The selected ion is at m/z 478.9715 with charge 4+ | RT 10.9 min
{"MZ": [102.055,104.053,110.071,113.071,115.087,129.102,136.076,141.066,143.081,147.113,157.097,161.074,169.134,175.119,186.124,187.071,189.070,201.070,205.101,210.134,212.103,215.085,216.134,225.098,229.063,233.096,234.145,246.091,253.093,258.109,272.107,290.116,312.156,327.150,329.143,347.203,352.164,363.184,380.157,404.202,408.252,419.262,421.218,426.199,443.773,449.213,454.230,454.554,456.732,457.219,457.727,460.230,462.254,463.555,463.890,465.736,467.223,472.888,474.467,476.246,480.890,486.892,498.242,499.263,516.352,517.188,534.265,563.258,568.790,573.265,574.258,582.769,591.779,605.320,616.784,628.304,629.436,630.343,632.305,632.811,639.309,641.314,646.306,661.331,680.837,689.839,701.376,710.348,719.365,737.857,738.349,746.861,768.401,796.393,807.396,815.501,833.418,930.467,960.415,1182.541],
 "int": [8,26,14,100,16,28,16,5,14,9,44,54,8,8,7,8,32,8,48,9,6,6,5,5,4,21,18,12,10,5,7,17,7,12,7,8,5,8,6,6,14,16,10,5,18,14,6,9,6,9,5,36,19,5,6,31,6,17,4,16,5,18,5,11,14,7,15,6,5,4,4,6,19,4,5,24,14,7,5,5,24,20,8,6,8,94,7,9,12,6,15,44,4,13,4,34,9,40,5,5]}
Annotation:
ion	m/z
y(1)	147.113
y(2)	234.145
y(4)	419.262
y(4) 2+	210.134
y(6)	605.320
y(8)	719.365
y(9)	833.418
y(10)	930.467
y(10) 2+	465.736
y(11) 2+	534.265
y(12)	1182.541
y(12) 2+	591.779
y(13) 2+	641.314
y(14) 2+	689.839
y(14) 3+	460.230
y(15) 2+	746.861
y(15) 3+	498.242
b(2)	189.070
b(3)	290.116
y(1)-H2O	129.102
y(2)-H2O	216.134
y(10)-H2O 2+	456.732
y(10)-NH3 2+	457.219
y(12)-H2O 2+	582.769
y(13)-H2O 2+	632.305
y(14)-H2O 2+	680.837
y(15)-H2O 2+	737.857
y(15)-NH3 2+	738.349
b(3)-H2O	272.107
b(5)-H2O	517.188
a(2)	161.074
prec-H2O 4+	474.467
GK internal	186.124
GE internal	187.071
MT-CO internal	205.101
NP internal	212.103
MT-H2O internal	215.085
DH-CO internal	225.098
MT internal	233.096
MN internal	246.091
DH internal	253.093
PVD internal	312.156
VDH internal	352.164
NPVD internal	426.199
PVDH internal	449.213
imm E	102.055
imm M	104.053
imm H	110.071
y(13)-H2O 2+ M+1	632.811
Candidates: {"GMTMNPVDHPNGGGEGKSK": "99%"}
Modified residues: none
Molecular formula: C77H125N25O28S2
Precursor mass error: +0.1 ppm
Matched intensity: 56%
Backbone bonds with an ion: 14 of 18
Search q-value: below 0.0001
Observed mass: 1911.857 Da
Another precursor seems to contribute: IRNDEPAYETAR [z=3] - y(1) 175.119, y(3) 347.203, y(4) 476.246, b(4) 499.263, b(5) 628.304, y(5) 639.309, y(6) 710.348, b(7) 796.393, y(7) 807.396

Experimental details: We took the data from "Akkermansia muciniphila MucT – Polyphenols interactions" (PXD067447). The sample was taken from Akkermansia muciniphila ATCC BAA-835. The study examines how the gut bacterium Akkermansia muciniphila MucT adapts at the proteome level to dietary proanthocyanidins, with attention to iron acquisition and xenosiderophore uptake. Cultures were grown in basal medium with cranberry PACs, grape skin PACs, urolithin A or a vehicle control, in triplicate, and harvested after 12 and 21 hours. Conditions of this sample: strain: MucT (ATCC BAA-835); material: cells; medium: basal medium; treatment: vehicle control; time: 21 h. The proteins were cleaved with trypsin. Fragmentation by HCD; spectra measured on Orbitrap Exploris 480.